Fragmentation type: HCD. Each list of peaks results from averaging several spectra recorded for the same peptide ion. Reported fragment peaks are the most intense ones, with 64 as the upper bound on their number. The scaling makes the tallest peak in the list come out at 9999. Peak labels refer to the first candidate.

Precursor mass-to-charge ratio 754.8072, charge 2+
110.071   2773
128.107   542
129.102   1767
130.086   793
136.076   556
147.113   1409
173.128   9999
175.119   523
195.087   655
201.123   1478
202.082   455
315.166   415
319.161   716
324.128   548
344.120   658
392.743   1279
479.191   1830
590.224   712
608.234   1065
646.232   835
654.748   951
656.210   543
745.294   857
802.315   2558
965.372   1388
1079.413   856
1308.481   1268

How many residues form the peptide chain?
Peptide length = 13 residues.

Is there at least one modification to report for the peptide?
Affirmative: carbamidomethylation on C10.

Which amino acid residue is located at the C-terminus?
Lysine, symbol K.

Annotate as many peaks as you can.
147.113: y1
319.161: y3
479.191: y4
608.234: y5
745.294: y6
802.315: y7
965.372: y8
1079.413: y9
1308.481: y11
654.748: y11++
201.123: b2
315.166: b3
129.102: y1-H2O
130.086: y1-NH3
590.224: y5-H2O
646.232: y11-NH3++
173.128: a2
195.087: int GH
324.128: int GHE
344.120: int NDN
110.071: Imm-H
136.076: Imm-Y

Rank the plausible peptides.
SINDNYGHEC[+57.0215]GDK (secure)

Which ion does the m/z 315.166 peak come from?
At m/z 315.166: b3, corresponding to the first 3 residues (SIN), charge 1+.

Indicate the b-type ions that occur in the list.
b2 and b3.